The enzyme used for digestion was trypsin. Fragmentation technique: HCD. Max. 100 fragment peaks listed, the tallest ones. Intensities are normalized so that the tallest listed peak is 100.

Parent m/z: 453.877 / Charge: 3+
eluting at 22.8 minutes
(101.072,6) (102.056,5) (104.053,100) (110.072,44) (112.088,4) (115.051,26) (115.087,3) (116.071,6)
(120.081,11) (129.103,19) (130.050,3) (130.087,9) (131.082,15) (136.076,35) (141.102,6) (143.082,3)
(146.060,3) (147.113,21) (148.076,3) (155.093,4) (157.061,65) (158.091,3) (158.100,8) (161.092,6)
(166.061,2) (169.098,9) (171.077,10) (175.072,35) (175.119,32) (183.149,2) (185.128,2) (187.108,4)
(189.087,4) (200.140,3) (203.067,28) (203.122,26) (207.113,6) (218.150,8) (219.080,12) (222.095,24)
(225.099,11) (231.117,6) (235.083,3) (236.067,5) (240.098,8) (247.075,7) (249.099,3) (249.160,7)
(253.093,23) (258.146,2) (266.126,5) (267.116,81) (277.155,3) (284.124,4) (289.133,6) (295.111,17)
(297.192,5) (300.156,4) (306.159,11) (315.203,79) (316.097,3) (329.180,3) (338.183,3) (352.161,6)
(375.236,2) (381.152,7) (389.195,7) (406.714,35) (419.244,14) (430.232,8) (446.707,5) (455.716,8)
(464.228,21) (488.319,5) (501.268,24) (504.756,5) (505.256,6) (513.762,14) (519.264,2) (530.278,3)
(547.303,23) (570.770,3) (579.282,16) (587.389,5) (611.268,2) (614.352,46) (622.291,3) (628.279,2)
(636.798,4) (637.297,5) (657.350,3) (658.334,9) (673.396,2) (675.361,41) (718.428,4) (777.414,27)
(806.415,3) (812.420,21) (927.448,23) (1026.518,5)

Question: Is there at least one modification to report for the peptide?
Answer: No, nothing to report.

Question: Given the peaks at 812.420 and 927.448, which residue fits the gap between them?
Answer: The separation is 115.028, consistent with aspartate (D) at residue mass 115.027.

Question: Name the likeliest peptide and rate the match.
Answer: SDMVDHQQLMR (0.99)

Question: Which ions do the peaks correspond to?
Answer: 101.072 [immonium Q], 104.053 [immonium M], 110.072 [immonium H], 112.088 [immonium R-17], 158.091 [y1-17], 175.072 [a2], 175.119 [y1], 203.067 [b2], 289.133 [y2-17], 306.159 [y2], 316.097 [b3-18], 338.183 [y5^2+], 352.161 [internal VDH], 381.152 [internal DHQ], 406.714 [y6^2+], 419.244 [y3], 455.716 [y7-17^2+], 464.228 [y7^2+], 504.756 [y8-18^2+], 505.256 [y8-18^2+ isotope], 513.762 [y8^2+], 530.278 [y4-17], 547.303 [y4], 570.770 [y9-17^2+], 579.282 [y9^2+], 628.279 [y10-17^2+], 636.798 [y10^2+], 637.297 [y10^2+ isotope], 658.334 [y5-17], 675.361 [y5], 812.420 [y6], 927.448 [y7], 1026.518 [y8]

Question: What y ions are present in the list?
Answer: y1, y2, y3, y4, y5, y6, y7, y8, y9 and y10.

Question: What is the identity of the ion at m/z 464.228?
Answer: m/z 464.228 is y7^2+: the last 7 residues (DHQQLMR), charge 2+.